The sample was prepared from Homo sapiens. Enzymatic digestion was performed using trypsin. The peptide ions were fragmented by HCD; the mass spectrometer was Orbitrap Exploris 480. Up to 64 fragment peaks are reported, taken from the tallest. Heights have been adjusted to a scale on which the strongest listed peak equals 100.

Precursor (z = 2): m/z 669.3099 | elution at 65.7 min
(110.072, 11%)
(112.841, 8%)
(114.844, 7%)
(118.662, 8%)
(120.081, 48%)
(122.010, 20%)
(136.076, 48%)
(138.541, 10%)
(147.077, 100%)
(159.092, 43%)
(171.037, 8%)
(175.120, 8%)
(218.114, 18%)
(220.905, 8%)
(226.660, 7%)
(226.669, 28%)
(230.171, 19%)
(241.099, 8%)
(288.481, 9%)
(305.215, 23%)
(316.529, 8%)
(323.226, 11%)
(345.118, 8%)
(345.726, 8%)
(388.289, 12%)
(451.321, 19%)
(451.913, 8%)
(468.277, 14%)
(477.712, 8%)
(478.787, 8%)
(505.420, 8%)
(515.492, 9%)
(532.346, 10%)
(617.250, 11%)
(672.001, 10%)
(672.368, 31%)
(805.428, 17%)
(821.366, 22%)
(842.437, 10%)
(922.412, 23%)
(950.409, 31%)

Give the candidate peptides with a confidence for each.
* [TMTpro]-YFGC[Methylthio]ELGAQ (confident)

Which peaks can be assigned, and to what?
{"120.08": "immonium F", "136.08": "immonium Y", "147.08": "y1", "218.11": "y2", "305.22": "tag ion", "468.28": "b1", "672.37": "b3", "821.37": "b4", "922.41": "a5", "950.41": "b5"}

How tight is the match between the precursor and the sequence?
Since the calculated m/z is 669.3131, the error works out to -4.8 ppm.

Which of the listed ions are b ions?
b1, b3, b4 and b5.

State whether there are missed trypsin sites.
Count: 0.

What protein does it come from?
Eukaryotic translation initiation factor 5 (EIF5, P55010), residues 56 to 64.